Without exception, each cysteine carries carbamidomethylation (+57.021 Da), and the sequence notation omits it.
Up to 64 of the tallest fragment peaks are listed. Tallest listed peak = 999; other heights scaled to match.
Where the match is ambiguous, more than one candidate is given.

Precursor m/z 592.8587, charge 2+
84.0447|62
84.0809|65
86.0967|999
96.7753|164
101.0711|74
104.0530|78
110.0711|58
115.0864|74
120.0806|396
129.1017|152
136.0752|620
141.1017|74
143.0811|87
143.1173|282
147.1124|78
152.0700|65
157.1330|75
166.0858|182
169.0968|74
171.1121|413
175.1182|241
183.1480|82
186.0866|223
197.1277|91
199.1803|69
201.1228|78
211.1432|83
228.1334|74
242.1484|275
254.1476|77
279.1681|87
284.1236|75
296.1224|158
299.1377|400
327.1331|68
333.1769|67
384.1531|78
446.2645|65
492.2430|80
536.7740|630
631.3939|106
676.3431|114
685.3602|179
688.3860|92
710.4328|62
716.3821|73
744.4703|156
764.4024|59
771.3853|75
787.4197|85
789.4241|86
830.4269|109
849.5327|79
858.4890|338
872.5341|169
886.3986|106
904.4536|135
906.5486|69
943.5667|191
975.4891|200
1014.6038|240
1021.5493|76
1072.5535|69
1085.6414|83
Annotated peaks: y1 +F 166.0858, y2 +L 279.1681, y5 +RPV 631.3939, y6 +I 744.4703, y7 +Q 872.5341, y8 +A 943.5667, y9 +A 1014.6038, y10 +A 1085.6414, b2 +VA 171.1121, b3 +A 242.1484, b7 710.4328, b9 +PV 906.5486, a2 143.1173, Q-NH3 immonium 84.0447, L/I immonium 86.0967, Q immonium 101.0711, F immonium 120.0806
Interpretation: VAAAQIRPVLF
Probability correct: 99%
Elemental formula: C56H93N15O13
Calculated mass: 1183.7077 Da
Error: -4.1 ppm
Intensity explained: 38%
Bond coverage: 9 of 10
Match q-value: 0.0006
Observed mass: 1183.703 Da
Order taken from the database: P8-V9

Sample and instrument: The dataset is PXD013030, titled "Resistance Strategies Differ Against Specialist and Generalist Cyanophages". The sample: organism: Synechococcus; treatment: cyanophage infection. Proteins were digested with trypsin. Run on Q Exactive, fragmented with HCD.